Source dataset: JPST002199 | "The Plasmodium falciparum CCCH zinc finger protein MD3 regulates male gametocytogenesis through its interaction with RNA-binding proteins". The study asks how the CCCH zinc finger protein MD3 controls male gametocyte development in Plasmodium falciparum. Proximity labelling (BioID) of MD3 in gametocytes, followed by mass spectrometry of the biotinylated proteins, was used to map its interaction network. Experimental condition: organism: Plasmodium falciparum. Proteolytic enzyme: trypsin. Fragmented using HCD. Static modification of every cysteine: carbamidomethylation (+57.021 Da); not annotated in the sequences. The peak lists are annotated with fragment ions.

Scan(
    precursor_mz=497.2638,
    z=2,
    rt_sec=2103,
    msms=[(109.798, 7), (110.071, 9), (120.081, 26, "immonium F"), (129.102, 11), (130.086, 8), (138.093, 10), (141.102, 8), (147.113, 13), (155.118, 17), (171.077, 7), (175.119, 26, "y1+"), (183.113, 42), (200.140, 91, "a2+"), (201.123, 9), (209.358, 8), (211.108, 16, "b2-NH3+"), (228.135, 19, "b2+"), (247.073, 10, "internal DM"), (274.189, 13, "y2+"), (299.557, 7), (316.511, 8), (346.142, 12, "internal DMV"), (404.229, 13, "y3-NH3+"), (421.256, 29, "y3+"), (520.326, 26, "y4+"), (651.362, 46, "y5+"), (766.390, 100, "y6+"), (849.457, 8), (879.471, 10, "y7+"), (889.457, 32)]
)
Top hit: NLDMVFVR (prob. 99%)
Modified residues: none
Error: +1.7 ppm
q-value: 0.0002